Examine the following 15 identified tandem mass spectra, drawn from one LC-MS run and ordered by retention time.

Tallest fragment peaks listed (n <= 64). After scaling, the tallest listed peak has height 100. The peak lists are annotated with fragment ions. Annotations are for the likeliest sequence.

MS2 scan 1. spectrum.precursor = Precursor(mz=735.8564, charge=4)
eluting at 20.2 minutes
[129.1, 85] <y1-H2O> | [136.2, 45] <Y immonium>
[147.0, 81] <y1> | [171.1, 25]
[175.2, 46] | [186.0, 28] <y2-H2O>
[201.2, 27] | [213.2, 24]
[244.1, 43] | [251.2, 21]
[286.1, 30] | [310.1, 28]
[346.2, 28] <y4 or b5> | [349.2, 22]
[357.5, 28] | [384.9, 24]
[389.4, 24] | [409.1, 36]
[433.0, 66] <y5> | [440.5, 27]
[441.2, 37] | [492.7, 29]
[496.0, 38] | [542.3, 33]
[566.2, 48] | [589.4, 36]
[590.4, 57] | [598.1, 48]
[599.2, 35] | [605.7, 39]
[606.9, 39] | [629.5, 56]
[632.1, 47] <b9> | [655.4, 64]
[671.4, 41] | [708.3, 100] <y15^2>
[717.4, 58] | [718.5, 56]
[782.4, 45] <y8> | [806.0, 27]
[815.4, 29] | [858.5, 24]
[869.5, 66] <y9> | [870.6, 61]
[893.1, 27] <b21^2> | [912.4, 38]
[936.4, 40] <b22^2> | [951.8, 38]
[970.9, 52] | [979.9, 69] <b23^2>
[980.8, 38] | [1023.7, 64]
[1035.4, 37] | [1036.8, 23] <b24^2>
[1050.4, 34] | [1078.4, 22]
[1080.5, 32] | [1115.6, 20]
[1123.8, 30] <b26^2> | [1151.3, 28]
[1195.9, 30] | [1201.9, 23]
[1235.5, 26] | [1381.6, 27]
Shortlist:
* GGSGSAAGSRGPARPSDGATSSSLSSYVSAAGK | 0.90

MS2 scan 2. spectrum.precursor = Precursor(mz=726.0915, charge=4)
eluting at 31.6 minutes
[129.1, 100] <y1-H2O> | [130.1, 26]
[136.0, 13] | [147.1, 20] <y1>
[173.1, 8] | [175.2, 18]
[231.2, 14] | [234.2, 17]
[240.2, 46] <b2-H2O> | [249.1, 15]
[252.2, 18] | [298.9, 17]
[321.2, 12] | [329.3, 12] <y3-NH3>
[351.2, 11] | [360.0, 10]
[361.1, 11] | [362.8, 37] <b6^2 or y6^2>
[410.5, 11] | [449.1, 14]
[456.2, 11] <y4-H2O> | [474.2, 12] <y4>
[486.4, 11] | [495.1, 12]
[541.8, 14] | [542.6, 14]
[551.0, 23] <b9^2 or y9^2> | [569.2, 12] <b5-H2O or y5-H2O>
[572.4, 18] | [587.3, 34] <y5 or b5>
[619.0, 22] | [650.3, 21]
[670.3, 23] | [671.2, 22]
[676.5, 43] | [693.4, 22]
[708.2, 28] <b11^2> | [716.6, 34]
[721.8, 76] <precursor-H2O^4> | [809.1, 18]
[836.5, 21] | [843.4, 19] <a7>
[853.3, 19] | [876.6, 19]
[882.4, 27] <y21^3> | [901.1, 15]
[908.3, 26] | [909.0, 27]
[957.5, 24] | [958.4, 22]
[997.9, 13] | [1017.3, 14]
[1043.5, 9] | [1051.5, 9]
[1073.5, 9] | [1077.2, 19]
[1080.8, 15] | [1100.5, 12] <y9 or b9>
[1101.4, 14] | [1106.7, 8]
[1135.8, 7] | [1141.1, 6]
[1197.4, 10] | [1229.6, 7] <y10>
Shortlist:
* EKEAEHFKTWEEQEDNFHLQQAK | 0.90

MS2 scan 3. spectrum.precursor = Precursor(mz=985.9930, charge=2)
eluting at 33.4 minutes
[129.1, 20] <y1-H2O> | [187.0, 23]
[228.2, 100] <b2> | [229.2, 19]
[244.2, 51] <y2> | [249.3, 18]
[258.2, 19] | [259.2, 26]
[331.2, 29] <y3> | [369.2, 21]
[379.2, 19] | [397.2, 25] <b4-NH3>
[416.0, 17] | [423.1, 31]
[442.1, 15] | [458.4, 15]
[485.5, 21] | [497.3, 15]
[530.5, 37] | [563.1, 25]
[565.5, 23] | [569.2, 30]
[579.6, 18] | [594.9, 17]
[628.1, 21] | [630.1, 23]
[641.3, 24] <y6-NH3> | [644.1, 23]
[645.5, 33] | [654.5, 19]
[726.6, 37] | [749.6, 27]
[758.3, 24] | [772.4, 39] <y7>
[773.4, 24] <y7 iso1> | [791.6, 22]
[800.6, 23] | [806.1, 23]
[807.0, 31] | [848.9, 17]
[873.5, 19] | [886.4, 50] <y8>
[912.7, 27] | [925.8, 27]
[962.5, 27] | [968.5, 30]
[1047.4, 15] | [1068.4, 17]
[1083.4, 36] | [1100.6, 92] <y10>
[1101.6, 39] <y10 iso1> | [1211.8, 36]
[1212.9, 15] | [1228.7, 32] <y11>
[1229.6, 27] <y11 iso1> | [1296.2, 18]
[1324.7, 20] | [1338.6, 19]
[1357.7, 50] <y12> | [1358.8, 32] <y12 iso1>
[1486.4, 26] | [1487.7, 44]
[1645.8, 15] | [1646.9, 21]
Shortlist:
* LNVSAEEQLTNNQQASPK | 0.99

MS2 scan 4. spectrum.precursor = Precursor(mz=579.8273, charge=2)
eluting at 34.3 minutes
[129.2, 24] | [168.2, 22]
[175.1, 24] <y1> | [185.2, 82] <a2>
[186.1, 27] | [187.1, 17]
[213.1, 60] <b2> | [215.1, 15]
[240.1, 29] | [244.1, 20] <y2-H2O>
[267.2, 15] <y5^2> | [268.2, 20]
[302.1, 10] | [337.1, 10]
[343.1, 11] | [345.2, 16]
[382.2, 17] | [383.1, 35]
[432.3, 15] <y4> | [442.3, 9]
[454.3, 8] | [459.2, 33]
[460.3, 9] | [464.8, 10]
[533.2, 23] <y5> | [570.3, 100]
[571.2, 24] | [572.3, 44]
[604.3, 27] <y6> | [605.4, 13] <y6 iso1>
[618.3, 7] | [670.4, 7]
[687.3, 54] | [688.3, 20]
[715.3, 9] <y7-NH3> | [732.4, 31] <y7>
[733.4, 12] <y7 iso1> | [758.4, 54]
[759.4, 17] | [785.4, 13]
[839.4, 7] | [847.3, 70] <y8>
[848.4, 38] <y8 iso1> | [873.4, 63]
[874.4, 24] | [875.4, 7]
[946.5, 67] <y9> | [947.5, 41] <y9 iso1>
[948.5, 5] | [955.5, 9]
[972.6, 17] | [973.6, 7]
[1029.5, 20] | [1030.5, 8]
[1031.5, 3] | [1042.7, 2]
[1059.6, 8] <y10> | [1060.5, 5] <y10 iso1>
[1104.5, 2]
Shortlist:
* VLVDQATGLSR | 0.99

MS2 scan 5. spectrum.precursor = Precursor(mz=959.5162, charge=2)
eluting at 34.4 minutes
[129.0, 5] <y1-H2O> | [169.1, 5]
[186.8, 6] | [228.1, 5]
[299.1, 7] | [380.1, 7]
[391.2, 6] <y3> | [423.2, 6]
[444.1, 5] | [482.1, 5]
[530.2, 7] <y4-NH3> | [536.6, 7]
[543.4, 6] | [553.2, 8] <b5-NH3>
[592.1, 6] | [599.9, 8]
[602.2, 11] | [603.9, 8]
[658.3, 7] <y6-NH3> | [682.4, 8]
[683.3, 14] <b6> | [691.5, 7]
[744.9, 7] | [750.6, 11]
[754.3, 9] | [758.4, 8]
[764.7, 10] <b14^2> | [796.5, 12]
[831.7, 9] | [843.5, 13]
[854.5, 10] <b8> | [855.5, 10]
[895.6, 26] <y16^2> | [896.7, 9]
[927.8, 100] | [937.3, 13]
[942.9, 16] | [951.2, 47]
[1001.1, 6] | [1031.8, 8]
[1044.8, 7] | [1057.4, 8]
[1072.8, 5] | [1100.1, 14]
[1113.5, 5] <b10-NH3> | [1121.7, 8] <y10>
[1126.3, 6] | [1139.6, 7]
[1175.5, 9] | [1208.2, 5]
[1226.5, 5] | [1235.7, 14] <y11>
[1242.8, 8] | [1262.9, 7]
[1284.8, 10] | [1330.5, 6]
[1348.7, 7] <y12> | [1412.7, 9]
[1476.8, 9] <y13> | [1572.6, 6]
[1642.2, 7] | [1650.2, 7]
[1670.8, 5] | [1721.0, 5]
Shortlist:
* KALEQLNGFELAGRPM[Oxidation]K | 0.99

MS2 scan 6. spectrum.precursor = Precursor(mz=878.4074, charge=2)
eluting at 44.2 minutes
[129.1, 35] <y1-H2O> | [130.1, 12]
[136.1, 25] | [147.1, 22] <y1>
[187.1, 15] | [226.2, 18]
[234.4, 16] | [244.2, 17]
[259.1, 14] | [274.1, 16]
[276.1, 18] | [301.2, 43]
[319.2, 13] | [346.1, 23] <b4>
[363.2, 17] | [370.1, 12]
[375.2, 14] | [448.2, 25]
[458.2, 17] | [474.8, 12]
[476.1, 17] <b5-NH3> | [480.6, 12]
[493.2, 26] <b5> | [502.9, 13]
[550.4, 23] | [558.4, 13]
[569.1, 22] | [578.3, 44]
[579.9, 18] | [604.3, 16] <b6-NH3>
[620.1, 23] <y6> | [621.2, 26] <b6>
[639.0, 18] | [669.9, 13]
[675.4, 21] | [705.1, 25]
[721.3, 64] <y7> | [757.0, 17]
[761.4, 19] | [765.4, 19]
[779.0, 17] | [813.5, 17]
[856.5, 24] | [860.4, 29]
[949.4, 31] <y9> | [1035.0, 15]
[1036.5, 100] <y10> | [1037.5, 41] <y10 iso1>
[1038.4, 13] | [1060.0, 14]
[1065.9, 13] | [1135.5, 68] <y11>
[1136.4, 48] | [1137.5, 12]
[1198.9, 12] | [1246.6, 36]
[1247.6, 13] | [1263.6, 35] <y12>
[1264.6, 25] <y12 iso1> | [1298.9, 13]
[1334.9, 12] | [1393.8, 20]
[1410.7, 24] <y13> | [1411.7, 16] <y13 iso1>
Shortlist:
* SSGNFQVSDLTSEDAAK | 0.99

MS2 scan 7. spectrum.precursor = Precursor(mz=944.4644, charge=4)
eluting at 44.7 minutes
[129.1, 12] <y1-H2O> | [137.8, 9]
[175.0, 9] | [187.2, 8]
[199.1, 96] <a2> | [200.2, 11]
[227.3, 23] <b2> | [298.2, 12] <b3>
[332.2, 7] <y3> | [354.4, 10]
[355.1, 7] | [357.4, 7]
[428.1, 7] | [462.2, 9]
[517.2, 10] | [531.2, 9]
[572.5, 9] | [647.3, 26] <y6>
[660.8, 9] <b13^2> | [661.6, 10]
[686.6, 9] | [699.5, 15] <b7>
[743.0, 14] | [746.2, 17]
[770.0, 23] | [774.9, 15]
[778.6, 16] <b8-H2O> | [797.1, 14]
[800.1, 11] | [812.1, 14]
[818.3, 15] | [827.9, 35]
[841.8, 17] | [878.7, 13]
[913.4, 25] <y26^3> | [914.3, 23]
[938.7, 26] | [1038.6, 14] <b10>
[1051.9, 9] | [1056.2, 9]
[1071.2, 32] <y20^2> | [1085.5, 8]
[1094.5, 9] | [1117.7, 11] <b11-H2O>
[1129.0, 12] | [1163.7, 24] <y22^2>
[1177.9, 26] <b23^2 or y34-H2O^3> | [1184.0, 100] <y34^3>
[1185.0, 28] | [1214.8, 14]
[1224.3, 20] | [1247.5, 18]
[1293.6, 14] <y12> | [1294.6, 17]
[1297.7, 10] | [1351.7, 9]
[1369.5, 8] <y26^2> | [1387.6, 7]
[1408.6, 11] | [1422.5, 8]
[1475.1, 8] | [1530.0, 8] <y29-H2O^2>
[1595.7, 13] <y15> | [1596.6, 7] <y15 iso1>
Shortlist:
* LIAASSRPNQPNAEGQFVVLSSSQSEESDVGEEGKK | 0.90

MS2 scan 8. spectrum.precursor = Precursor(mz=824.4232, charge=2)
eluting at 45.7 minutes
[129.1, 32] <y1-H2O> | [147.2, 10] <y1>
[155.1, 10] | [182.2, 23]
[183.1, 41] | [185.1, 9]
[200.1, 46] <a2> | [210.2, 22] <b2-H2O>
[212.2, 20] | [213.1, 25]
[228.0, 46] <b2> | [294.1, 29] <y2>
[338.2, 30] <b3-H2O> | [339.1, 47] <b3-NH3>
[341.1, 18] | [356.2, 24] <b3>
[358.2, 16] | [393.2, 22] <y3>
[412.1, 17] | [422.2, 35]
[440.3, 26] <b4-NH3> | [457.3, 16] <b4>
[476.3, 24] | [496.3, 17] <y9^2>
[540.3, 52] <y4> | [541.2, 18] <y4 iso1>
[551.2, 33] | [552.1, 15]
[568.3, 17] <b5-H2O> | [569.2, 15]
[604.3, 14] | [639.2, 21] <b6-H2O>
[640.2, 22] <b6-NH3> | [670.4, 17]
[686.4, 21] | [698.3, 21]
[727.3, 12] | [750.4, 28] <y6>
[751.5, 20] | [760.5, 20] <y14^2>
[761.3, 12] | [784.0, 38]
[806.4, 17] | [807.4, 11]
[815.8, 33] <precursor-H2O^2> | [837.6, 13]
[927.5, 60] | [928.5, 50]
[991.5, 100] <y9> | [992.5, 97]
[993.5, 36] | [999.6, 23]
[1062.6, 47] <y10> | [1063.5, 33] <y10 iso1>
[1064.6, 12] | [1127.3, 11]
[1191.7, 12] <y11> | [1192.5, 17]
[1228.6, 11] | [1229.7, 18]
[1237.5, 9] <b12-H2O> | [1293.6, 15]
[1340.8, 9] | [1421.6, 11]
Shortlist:
* QVQTEAPGSPIFVM[Oxidation]K | 0.99

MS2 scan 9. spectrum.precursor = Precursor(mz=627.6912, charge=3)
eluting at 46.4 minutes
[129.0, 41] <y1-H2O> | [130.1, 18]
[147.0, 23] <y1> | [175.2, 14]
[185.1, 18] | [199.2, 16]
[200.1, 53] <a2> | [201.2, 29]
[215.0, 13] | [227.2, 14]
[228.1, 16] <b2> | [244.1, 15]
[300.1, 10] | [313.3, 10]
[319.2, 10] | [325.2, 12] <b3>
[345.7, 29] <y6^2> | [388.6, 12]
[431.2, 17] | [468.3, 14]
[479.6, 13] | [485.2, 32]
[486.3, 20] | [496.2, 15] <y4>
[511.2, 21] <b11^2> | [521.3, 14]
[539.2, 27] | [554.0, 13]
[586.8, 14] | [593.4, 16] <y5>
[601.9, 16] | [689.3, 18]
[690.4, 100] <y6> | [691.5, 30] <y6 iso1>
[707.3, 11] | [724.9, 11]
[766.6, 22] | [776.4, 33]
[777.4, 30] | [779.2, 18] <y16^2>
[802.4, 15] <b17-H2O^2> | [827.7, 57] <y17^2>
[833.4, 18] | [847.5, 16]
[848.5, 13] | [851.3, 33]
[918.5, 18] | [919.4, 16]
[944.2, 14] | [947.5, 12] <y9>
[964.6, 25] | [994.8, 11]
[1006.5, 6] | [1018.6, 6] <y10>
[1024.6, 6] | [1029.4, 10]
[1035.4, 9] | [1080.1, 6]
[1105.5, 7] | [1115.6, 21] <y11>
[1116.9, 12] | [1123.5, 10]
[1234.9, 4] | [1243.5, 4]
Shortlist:
* NLPPSGTVPASGIPPHVIK | 0.99

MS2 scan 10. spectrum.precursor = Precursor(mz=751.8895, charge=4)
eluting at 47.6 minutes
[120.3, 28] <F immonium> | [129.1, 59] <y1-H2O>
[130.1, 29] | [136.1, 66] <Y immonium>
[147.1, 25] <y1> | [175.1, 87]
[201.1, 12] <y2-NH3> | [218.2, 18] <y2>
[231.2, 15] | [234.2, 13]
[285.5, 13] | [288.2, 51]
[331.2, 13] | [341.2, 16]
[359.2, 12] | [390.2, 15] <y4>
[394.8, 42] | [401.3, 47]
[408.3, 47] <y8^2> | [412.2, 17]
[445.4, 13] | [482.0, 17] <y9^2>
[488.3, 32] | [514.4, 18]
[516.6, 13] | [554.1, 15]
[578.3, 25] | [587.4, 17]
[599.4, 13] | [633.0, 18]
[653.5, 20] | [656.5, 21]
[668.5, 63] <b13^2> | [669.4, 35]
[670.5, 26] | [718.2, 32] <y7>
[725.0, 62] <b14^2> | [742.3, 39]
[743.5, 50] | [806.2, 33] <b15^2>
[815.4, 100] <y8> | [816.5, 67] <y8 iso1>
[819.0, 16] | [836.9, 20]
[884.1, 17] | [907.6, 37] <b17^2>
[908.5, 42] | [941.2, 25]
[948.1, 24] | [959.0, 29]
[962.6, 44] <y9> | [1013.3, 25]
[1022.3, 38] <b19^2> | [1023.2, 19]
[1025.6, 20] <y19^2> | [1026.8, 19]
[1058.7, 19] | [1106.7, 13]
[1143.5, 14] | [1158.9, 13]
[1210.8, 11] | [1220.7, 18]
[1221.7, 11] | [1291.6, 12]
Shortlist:
* ASVSTRKPQGPPEIYSDTQFPSLQATAK | 0.90

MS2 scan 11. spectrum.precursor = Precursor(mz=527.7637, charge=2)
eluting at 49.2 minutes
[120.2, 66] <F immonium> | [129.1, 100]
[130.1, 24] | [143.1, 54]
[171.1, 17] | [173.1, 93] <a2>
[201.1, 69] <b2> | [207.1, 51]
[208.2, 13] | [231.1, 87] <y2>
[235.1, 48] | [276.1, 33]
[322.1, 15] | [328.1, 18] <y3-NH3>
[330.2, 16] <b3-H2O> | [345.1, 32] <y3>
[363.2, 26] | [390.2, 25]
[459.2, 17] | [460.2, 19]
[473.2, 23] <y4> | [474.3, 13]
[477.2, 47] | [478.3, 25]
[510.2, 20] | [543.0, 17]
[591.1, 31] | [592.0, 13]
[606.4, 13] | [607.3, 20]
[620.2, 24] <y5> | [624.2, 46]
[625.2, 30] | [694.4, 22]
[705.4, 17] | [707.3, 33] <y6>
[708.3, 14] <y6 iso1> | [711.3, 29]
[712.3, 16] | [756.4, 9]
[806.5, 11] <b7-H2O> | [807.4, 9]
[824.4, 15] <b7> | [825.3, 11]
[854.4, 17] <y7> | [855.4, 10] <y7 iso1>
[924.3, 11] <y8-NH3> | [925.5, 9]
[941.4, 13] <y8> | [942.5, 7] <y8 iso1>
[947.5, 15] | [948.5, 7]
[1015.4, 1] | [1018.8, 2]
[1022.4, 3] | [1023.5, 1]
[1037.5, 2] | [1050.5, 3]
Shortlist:
* LSFSFKNPD | 0.99

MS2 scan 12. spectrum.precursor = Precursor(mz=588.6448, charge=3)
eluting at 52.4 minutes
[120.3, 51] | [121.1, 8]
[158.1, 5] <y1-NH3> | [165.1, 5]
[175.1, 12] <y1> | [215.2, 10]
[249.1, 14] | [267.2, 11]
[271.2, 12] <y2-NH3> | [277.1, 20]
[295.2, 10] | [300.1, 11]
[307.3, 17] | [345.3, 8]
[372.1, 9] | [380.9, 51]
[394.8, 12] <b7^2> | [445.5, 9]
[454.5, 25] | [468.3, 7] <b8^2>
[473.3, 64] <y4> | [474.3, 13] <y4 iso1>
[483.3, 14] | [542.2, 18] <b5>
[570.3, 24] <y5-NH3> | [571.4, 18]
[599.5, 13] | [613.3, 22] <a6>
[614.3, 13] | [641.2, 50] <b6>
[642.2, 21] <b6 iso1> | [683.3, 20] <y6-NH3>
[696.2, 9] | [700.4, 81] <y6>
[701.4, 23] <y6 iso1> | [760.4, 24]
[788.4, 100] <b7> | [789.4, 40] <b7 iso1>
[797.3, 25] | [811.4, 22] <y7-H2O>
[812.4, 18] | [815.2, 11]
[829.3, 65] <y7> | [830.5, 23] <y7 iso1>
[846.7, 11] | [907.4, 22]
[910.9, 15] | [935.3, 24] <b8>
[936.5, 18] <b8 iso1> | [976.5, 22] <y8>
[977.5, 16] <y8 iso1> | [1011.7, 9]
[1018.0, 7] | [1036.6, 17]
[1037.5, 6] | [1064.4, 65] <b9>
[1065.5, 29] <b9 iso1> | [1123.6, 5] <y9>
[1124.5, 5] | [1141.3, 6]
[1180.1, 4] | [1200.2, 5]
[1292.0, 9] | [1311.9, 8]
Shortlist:
* AGQREVFFELNGQLR | 0.99

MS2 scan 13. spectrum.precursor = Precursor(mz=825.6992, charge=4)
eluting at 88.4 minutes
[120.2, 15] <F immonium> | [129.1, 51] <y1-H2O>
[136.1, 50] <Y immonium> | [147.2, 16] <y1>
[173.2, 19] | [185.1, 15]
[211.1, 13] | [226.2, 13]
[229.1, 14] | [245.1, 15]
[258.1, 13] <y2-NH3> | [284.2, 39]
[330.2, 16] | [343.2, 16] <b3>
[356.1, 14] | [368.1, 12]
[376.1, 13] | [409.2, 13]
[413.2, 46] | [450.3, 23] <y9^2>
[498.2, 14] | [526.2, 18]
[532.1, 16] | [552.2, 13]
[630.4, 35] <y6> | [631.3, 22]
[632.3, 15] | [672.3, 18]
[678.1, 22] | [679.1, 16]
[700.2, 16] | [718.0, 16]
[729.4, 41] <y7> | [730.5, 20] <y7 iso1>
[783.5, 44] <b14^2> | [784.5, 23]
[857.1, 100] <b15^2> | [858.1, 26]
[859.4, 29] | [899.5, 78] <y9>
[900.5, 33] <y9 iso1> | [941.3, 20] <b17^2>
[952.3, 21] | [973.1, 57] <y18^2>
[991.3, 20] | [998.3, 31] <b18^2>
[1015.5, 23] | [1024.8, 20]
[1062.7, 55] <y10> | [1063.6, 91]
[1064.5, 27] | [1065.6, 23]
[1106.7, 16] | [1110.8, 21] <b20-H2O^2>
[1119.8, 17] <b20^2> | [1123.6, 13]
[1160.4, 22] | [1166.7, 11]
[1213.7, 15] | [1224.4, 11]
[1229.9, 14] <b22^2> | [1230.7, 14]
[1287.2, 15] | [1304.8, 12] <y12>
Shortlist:
* KTLDVTVEKPEDPLFPADELYGIVGANLKK | 0.90

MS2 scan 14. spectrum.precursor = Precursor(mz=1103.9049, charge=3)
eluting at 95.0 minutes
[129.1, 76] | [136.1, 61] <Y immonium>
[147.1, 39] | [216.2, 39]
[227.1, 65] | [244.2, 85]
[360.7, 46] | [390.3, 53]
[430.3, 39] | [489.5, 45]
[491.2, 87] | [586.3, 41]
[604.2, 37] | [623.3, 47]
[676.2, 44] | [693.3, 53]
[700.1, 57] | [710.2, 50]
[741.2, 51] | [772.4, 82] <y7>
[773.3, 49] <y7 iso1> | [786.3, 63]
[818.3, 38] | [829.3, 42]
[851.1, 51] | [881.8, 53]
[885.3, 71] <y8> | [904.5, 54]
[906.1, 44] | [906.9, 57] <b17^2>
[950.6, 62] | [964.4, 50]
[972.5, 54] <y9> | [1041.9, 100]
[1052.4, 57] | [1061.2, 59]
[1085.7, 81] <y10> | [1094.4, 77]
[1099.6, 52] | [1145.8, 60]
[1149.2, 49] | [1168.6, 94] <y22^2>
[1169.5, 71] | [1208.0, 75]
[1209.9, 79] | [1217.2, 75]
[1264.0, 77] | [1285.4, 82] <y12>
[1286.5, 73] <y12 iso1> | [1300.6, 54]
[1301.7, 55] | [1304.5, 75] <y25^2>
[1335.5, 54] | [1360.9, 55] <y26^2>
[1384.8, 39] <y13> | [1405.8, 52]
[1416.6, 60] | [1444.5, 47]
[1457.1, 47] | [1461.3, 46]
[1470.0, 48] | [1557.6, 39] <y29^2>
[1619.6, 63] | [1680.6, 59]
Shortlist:
* VPEYTIAAEPSEGHPSFLVAEISLPNVTSVR | 0.90

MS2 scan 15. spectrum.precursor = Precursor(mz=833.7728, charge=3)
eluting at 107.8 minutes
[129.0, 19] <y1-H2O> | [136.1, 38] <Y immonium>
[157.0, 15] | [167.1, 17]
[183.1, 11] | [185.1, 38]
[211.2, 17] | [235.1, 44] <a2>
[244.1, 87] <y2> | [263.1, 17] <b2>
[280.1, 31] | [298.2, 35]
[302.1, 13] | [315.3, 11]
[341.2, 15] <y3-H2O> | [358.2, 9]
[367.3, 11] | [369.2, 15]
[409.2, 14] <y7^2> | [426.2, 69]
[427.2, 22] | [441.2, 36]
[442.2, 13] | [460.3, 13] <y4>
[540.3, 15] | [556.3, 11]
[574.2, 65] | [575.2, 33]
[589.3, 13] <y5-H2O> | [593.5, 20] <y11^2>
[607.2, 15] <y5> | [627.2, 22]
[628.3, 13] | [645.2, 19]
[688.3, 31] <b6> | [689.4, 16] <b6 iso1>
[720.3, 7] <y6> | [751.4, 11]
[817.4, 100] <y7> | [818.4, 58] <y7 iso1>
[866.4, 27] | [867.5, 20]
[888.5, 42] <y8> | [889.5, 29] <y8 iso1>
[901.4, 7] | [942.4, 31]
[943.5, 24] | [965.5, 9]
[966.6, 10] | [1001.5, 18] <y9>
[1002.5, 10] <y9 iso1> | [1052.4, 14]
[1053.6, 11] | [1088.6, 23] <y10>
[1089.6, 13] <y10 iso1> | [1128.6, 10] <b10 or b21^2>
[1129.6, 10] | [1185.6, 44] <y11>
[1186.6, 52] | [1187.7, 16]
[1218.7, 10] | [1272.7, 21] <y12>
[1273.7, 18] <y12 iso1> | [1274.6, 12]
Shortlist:
* VYPSLQPDIDVSPSLAPLFTDPK | 0.99

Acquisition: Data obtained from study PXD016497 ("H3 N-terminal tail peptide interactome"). The material is from Xenopus laevis. Sample conditions: material: egg extract; extract: biotinylated H3.3 N-terminal tail peptide pull-down, streptavidin beads. Proteolytic enzyme: trypsin. The peptide ions were fragmented by HCD; the mass spectrometer was Orbitrap Fusion. Fragment m/z values are accurate only to about 0.5.